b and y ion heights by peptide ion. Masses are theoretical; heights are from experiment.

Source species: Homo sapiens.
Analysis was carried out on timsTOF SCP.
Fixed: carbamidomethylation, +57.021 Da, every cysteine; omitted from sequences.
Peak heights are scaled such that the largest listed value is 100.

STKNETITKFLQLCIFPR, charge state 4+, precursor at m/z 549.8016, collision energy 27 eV
272.172 32 y2
403.223 43 y6^2
419.240 56 y3
532.324 80 y4
560.267 43 b5
597.329 61 y9^2
632.351 100 b11^2
661.315 31 b6
661.376 40 y10^2
692.355 52 y5
696.380 68 b12^2
711.900 52 y11^2
805.439 21 y6
1003.542 43 b9

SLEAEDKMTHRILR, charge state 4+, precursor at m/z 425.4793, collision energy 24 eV
398.251 86 y6^2
401.287 73 y3
463.771 100 y7^2
527.819 79 y8^2
585.332 74 y9^2
649.854 96 y10^2
685.372 48 y11^2

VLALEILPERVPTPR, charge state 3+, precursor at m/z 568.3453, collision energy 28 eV
272.172 42 y2
284.197 29 b3
470.272 35 y4
476.272 72 y8^2
526.324 24 b5
532.814 39 y9^2
569.341 18 y5
589.356 72 y10^2
653.878 100 y11^2
710.420 78 y12^2
745.938 48 y13^2
802.480 47 y14^2
951.537 34 y8

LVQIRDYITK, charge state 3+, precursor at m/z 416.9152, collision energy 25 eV
213.160 47 b2
248.160 45 y2
361.245 24 y3
518.793 100 y8^2
524.308 56 y4
568.327 65 y9^2
639.335 24 y5
795.436 26 y6
888.494 20 b7

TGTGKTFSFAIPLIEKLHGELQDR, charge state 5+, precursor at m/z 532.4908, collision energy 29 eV
445.241 82 b5
669.362 56 y11^2
717.353 14 y6
717.903 100 b14^2
774.431 96 y13^2
854.411 72 y7
967.496 54 y8
998.494 51 b10
1111.578 52 b11

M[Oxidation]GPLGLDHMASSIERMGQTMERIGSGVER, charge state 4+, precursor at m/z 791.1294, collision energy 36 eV
205.064 46 b2
302.117 50 b3
403.230 100 y3
415.201 57 b4
437.249 63 y8^2
460.251 50 y4
472.222 49 b5
547.283 49 y5
585.307 42 b6
604.305 45 y6
607.271 10 b12^2
681.843 47 y12^2
710.354 74 y13^2
717.389 44 y7
775.874 81 y14^2
837.392 59 b8
873.490 41 y8
918.446 82 y16^2
1097.539 71 y20^2
1145.010 20 b21^2

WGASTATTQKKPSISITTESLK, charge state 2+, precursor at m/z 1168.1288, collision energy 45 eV
244.108 92 b2
347.229 62 y3
402.177 100 b4
503.225 94 b5
675.310 26 b7
678.367 56 y6
1175.652 62 y11

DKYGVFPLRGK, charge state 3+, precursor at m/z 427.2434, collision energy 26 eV
204.134 65 y2
359.224 51 y6^2
404.205 7 b7^2
407.193 51 b3
464.214 34 b4
473.319 38 y4
518.801 60 y9^2
563.282 41 b5
570.372 100 y5
710.351 20 b6
717.441 68 y6
816.509 32 y7
873.531 32 y8
1036.594 7 y9

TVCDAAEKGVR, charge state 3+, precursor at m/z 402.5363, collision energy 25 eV
330.195 54 y6^2
331.209 23 y3
365.714 58 y7^2
423.227 100 y8^2
459.304 6 y4
503.243 42 y9^2
552.777 33 y10^2
588.346 51 y5
659.383 63 y6
730.421 34 y7
845.448 44 y8

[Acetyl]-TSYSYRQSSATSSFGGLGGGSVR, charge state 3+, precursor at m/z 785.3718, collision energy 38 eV
274.187 8 y2
323.188 20 y7^2
351.698 13 y8^2
361.219 7 y3
394.161 18 b3
400.682 19 b6^2
418.241 29 y4
453.743 24 y10^2
464.712 25 b7^2
475.262 35 y5
481.193 13 b4
532.284 97 y6
540.775 10 y12^2
587.262 22 b10^2
591.299 5 y13^2
637.786 24 b11^2
645.368 21 y7
670.334 12 y15^2
681.302 11 b12^2
702.389 68 y8
724.818 6 b13^2
759.411 100 y9
800.357 26 b6
826.863 10 b15^2
855.374 19 b16^2
855.930 14 y18^2
906.479 9 y10
928.416 14 b7
937.461 11 y19^2
980.977 13 y20^2
993.511 12 y11
997.448 15 b20^2
1015.448 7 b8
1062.509 12 y21^2
1080.543 14 y12
1102.480 7 b9
1173.517 12 b10
1181.591 10 y13
1361.597 7 b12